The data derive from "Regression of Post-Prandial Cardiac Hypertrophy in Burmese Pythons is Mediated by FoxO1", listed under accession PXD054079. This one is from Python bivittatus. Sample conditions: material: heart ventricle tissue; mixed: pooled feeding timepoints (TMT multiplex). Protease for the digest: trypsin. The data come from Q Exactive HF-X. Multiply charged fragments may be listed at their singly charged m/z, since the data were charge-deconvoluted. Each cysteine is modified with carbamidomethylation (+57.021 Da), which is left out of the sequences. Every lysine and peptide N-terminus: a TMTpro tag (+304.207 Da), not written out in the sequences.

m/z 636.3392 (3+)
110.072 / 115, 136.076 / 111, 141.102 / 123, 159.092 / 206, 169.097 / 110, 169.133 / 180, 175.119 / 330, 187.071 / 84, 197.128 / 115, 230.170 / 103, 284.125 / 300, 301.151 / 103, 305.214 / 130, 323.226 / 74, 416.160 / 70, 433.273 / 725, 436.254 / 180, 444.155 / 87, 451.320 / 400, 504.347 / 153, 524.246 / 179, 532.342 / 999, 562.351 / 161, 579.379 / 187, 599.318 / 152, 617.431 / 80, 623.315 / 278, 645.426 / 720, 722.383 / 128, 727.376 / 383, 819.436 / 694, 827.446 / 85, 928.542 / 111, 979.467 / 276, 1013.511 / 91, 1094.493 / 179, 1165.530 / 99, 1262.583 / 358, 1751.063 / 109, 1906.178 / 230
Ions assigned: 175.119 y1 +R, 524.246 y4 +YAD, 623.315 y5 +V, 722.383 y6 +V, 819.436 y7 +P, 979.467 y8 +C, 1094.493 y9 +D, 1165.530 y10 +A, 1262.583 y11 +P, 433.273 b1 +Q, 532.342 b2 +V, 645.426 b3 +L, 928.542 b6 +PAD, 504.347 a2, 617.431 a3, 141.102 int PA-CO, 169.097 int PA, 169.133 int PV-CO, 187.071 int AD, 197.128 int PV, 284.125 int PAD, 444.155 int PADC, 136.076 imm. Y, 305.214 whole tag
Putative IDs:
  QVLPADCPVVYADR - very high, 99%
Theoretical neutral mass: 1905.9943 Da | Error: +0.8 ppm | Matched intensity: 71% | Source protein: LIM and cysteine-rich domains protein 1 (LMCD1, A0A9F2W8G5) | Neutral mass: 1905.996 Da